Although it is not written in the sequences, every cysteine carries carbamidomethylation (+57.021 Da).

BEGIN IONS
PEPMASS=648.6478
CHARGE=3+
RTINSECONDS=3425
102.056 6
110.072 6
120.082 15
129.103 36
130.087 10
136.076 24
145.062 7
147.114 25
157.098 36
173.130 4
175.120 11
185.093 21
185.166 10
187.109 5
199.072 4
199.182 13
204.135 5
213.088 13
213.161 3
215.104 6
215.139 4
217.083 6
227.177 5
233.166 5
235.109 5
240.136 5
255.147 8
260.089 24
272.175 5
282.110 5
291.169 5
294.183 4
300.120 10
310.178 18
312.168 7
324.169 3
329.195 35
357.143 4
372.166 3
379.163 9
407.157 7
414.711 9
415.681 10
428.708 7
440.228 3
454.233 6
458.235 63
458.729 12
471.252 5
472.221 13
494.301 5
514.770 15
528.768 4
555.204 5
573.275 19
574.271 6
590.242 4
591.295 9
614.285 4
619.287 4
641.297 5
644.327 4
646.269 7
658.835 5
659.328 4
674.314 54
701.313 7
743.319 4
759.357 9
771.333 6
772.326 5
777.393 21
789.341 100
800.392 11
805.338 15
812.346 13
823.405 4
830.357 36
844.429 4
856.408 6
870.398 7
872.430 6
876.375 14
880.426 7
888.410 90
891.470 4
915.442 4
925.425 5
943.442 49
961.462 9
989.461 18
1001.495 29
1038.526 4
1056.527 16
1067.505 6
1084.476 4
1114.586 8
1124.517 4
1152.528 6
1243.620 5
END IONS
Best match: SPDGSEKEIIVDTDEGPR
Reliability: confident, 99%
Modifications: none | Calculated mass: 1942.9120 Da | Mass error: +4.9 ppm | Bonds covered: 13 of 17 | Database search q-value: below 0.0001 | Source protein: acetyl-CoA C-acyltransferase (POT1, A0A1D8PRL6) | Species: Candida albicans | Neutral mass: 1942.922 Da
Interpreted peaks: 102.056 imm E | 145.062 internal-GS | 157.098 a2 | 175.120 y1 | 185.093 b2 | 185.166 internal-IV-28 | 187.109 internal-VD-28 | 199.072 internal-SE-18 | 199.182 internal-II-28 | 213.088 internal-PD | 213.161 internal-IV | 215.104 internal-VD | 217.083 internal-SE | 227.177 internal-II | 255.147 y2-17 | 260.089 internal-DGS | 272.175 y2 | 282.110 b3-18 | 300.120 b3 | 312.168 y3-17 | 329.195 y3 | 357.143 b4 | 415.681 b8^2+ | 440.228 y4-18 | 458.235 y4 | 472.221 b9^2+ | 528.768 b10^2+ | 555.204 b6-18 | 614.285 internal-PDGSEK | 674.314 y6 | 701.313 b7 | 771.333 y7-18 | 789.341 y7 | 812.346 b8-18 | 830.357 b8 | 870.398 y8-18 | 880.426 y16^2+ | 888.410 y8 | 915.442 a9 | 925.425 b9-18 | 943.442 b9 | 1001.495 y9 | 1056.527 b10 | 1114.586 y10 | 1243.620 y11

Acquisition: Biological source: Candida albicans. Sample conditions: material: isolated mitochondria; extract: FASP trypsin digest. Proteins were proteolysed with trypsin. The mass spectrometer used was LTQ Orbitrap Elite, with HCD as the fragmentation method.